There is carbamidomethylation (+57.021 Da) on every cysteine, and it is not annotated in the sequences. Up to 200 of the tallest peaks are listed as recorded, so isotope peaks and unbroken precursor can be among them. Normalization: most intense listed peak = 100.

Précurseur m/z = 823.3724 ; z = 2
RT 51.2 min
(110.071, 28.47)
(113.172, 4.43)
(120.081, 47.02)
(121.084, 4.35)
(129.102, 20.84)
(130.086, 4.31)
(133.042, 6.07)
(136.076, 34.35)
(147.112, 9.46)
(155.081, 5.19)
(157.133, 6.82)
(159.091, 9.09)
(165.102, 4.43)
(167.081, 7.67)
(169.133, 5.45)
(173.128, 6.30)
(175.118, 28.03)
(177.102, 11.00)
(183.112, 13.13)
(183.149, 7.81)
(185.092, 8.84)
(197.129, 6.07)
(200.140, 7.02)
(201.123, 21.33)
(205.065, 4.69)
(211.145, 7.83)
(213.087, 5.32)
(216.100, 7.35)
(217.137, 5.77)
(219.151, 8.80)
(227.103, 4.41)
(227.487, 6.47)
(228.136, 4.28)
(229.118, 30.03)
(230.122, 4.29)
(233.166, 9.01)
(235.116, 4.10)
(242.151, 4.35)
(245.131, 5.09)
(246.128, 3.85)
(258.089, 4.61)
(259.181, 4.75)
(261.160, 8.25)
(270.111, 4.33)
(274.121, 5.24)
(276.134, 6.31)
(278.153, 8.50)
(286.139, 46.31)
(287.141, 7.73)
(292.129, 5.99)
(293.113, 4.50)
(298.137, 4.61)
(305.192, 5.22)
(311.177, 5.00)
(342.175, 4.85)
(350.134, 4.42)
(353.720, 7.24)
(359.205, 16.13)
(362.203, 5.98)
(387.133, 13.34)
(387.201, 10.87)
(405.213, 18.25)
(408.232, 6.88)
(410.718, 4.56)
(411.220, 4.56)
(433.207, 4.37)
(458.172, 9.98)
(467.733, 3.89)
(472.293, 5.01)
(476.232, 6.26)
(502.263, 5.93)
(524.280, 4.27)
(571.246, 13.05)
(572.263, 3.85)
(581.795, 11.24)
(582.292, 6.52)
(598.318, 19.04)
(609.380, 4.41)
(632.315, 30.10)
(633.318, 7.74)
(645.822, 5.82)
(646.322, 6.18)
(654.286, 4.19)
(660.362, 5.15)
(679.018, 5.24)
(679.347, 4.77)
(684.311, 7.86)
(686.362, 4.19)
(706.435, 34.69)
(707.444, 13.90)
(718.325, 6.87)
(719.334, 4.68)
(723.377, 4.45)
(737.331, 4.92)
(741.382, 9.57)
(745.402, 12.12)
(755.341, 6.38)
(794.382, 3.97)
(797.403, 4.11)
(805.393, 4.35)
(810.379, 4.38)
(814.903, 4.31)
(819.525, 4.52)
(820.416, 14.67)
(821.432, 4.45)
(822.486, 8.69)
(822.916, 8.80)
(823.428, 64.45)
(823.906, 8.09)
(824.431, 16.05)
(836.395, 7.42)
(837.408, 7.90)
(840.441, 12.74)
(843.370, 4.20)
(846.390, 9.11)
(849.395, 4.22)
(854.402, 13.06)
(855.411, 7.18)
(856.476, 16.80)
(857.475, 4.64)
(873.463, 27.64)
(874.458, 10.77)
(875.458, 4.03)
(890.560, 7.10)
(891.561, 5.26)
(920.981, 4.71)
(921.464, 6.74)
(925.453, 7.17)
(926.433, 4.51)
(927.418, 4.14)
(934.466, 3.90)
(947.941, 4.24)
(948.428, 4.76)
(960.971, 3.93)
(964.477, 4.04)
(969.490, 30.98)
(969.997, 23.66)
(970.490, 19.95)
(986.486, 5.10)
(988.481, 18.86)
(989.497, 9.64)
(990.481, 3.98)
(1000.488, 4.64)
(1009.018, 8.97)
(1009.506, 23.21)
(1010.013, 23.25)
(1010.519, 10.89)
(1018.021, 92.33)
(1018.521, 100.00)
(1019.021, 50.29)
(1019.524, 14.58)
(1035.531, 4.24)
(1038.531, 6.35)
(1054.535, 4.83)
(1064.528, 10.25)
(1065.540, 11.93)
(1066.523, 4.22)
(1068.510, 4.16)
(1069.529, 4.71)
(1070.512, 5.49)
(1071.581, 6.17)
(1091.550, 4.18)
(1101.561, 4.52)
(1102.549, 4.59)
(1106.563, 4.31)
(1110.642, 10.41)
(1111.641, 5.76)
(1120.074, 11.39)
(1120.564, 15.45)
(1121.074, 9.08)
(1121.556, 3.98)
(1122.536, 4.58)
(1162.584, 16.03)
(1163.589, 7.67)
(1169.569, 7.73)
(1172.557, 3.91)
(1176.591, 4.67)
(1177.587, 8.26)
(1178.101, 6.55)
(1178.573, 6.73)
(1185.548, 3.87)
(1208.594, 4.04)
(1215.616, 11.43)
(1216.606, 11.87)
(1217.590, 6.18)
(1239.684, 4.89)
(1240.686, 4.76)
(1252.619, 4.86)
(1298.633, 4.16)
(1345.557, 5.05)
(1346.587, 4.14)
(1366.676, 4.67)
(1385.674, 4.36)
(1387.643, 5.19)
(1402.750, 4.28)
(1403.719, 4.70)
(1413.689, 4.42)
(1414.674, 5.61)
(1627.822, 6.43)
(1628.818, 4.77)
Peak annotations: 175.118 y1, 524.280 y4, 684.311 y5, 925.453 y7, 1038.531 y8, 1169.569 y9, 133.042 C(cam) immonium, 136.076 Y immonium
Candidates, best first:
#1 EMSEMLQLCSYVR [90%]
Modifications: only the fixed ones
Elemental formula: C68H112N18O23S3
Theoretical neutral mass: 1644.7310 Da
Mass error: -0.4 ppm
Intensity explained: 5%
Bond coverage: 6 of 12
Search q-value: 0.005
Source protein: Monoacylglycerol lipase ABHD6 (ABHD6, Q1LZ86)
Species: Bos taurus
Neutral mass: 1644.730 Da
Probable co-eluting peptide: LDGFPPGRPSLDNLDQICLPSR, 3+, precursor 823.08. Ions: 229.118 b2, 286.139 b3, 359.205 y3, 433.207 b4, 632.315 y5, 745.402 y6, 873.463 y7, 988.481 y8, 1101.561 y9, 1215.616 y10, 1366.676 b13

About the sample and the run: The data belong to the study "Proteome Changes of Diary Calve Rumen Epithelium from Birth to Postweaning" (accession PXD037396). Sample species: Bos taurus. Sample details: strain: Holstein; material: rumen epithelium. The proteins were cleaved with trypsin. Fragmentation: HCD; instrument: Q Exactive HF.